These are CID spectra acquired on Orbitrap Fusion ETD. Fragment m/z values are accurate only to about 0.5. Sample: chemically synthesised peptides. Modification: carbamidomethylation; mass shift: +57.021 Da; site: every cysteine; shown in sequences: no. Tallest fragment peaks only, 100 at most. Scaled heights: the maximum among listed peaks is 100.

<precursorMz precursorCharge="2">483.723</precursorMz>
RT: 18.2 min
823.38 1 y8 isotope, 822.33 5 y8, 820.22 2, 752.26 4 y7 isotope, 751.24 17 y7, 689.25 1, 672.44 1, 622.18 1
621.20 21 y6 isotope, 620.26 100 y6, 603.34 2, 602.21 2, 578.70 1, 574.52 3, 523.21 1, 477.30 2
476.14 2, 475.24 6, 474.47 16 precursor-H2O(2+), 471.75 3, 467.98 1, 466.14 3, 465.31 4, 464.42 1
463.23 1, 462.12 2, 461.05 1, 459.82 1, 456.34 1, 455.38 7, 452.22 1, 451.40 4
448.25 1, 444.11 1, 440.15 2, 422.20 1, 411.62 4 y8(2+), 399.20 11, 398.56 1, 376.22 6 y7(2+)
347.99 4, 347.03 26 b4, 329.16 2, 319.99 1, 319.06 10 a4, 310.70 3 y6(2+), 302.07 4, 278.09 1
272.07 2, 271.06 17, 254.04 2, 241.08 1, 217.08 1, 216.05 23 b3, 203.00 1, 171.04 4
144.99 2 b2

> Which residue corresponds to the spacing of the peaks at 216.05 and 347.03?
A difference of 130.98 is observed; it matches methionine (M), residue mass 131.04.

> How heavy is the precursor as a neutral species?
Subtract 1.00728 from the m/z and multiply the result by 2: 965.431 Da.

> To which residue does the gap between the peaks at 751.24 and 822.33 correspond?
Observed 71.09, residue mass 71.04, matched to alanine (A).

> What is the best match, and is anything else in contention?
  SGAMPTGSMK (almost certain, 99%)

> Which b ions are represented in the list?
b2, b3 and b4.